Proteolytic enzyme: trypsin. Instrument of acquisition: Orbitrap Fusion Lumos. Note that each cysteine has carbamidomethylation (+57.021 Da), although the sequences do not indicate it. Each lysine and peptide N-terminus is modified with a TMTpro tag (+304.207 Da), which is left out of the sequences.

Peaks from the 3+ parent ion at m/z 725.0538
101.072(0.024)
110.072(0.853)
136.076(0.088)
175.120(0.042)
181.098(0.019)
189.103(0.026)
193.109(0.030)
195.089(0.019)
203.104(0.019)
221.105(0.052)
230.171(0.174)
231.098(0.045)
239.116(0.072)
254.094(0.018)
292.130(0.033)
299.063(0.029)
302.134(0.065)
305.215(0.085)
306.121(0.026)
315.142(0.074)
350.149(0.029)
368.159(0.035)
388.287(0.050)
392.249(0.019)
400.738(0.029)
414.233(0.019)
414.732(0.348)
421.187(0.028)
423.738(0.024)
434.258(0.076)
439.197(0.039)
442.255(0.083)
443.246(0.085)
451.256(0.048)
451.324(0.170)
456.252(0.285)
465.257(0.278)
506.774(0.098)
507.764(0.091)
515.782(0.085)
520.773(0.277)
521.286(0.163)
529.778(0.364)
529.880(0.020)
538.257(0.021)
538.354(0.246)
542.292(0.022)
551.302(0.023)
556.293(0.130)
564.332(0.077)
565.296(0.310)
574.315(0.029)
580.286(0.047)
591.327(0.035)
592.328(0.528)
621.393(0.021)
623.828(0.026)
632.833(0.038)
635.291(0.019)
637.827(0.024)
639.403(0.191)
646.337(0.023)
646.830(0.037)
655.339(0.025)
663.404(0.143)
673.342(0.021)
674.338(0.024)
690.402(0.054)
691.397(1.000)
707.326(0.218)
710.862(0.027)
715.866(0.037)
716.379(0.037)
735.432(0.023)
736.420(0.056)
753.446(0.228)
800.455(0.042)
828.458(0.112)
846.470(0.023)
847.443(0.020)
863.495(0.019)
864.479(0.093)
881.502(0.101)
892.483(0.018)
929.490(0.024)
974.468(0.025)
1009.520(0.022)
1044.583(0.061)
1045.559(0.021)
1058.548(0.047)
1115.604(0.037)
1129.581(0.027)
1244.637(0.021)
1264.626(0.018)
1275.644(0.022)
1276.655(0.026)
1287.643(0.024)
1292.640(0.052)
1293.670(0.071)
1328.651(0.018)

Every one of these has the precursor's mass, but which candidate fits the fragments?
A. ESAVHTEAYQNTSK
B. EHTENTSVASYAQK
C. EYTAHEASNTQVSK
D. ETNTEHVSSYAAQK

A, that is, ESAVHTEAYQNTSK.

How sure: firm, 99%
Peak labels: 451.324 (y1), 538.354 (y2), 639.403 (y3), 753.446 (y4), 881.502 (y5), 1044.583 (y6), 1115.604 (y7), 1244.637 (y8), 673.342 (y9++), 434.258 (b1), 521.286 (b2), 592.328 (b3), 691.397 (b4), 828.458 (b5), 414.732 (b5++), 929.490 (b6), 465.257 (b6++), 1058.548 (b7), 529.778 (b7++), 1129.581 (b8), 565.296 (b8++), 1292.640 (b9), 646.830 (b9++), 710.862 (b10++), 621.393 (y3-H2O), 735.432 (y4-H2O), 736.420 (y4-NH3), 863.495 (y5-H2O), 864.479 (y5-NH3), 1328.651 (y9-NH3), 574.315 (b3-H2O), 456.252 (b6-H2O++), 520.773 (b7-H2O++), 556.293 (b8-H2O++), 637.827 (b9-H2O++), 564.332 (a3), 663.404 (a4), 203.104 (internal TE-CO), 221.105 (internal HT-H2O), 231.098 (internal TE), 239.116 (internal HT), 292.130 (internal YQ), 302.134 (internal TEA), 350.149 (internal HTE-H2O), 368.159 (internal HTE), 439.197 (internal HTEA), 101.072 (Imm-Q), 110.072 (Imm-H), 136.076 (Imm-Y), 305.215 (whole tag)